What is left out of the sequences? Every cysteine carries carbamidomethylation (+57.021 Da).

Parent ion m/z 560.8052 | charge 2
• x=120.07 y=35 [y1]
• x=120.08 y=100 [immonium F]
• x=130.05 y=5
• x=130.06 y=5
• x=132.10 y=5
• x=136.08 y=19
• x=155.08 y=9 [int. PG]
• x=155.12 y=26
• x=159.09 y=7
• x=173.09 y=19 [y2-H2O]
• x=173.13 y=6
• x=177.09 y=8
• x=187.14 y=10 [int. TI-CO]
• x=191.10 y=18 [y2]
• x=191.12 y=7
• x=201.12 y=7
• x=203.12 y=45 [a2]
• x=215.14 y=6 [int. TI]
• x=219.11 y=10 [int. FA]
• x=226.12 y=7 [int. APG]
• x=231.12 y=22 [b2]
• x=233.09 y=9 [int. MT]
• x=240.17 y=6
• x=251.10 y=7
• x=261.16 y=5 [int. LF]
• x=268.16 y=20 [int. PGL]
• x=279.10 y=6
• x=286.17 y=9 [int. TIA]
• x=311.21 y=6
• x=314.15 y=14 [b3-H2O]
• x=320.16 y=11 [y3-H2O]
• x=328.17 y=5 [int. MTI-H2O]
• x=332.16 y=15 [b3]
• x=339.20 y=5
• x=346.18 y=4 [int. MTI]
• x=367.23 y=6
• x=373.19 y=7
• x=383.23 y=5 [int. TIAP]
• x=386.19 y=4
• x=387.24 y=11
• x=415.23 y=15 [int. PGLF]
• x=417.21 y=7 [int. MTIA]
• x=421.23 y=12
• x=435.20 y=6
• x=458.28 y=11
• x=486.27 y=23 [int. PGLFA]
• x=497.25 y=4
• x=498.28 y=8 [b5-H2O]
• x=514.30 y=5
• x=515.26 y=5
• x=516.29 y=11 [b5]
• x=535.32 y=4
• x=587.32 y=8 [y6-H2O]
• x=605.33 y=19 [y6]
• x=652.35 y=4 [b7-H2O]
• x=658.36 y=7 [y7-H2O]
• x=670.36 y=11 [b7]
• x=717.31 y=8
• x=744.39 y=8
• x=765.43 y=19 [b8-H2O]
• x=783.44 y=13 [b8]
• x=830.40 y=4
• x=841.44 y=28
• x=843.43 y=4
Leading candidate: VMTIAPGLFAT
Probability: 0.99
Modifications: none | Calculated monoisotopic mass: 1119.5998 Da | Matched intensity: 67% | Cleavages seen: 7 of 10 | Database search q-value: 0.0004 | Observed mass: 1119.596 Da | Cleavage: one end was not made by the enzyme

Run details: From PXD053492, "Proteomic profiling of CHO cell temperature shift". The material is from Cricetulus griseus. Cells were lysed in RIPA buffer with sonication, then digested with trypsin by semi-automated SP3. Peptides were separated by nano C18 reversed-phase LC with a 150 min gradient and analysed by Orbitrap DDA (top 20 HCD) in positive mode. Sample details: strain: CHO-K1 (monoclonal antibody producing); material: cells; medium: SFM-II; treatment: temperature shift to 31 °C. The proteins had been digested by trypsin. Mass spectrometer: Orbitrap Eclipse. Fragmentation method: HCD.